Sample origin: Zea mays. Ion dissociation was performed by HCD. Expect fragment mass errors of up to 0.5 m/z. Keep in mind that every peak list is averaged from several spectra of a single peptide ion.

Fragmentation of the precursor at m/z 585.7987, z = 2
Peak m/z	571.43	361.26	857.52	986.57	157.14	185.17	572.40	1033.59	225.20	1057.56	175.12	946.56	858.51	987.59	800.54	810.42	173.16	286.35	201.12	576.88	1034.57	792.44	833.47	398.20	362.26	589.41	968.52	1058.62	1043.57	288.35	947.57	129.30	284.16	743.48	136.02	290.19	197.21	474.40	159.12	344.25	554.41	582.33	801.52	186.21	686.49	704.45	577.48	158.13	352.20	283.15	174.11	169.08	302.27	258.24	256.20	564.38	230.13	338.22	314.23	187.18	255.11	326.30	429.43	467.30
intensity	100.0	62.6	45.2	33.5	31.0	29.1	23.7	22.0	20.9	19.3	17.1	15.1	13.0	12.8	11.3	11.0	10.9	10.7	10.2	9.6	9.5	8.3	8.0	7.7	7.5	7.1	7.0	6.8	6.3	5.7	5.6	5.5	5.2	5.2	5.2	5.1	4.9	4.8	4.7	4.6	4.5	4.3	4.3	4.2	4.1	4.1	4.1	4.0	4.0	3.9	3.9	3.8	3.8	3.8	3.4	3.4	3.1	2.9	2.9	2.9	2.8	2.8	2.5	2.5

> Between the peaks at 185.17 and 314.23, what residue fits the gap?
That is a gap of 129.06, so it matches glutamate (E) (residue mass 129.04).

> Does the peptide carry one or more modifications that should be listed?
No.

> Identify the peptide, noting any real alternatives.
{"IAEGGGDPWLR": 0.99}

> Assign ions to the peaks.
y1 (175.12); y2 (288.35); y3 (474.40); y4 (571.43); y5 (686.49); y6 (743.48); y7 (800.54); y8 (857.52); y8++ (429.43); y9 (986.57); y10 (1057.56); b2 (185.17); b3 (314.23); y4-NH3 (554.41); b6-H2O (467.30); b7-H2O (582.33); a2 (157.14); a3 (286.35); p-H2O++ (576.88); imm(W) (159.12); y4 M+1 (572.40); y7 M+1 (801.52); y8 M+1 (858.51); y9 M+1 (987.59); y10 M+1 (1058.62)

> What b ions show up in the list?
b2 and b3.

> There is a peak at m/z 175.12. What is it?
The ion y1 gives the peak at m/z 175.12; it corresponds to the last residue (R), charge 1+.

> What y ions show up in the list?
y1, y2, y3, y4, y5, y6, y7, y8, y9 and y10.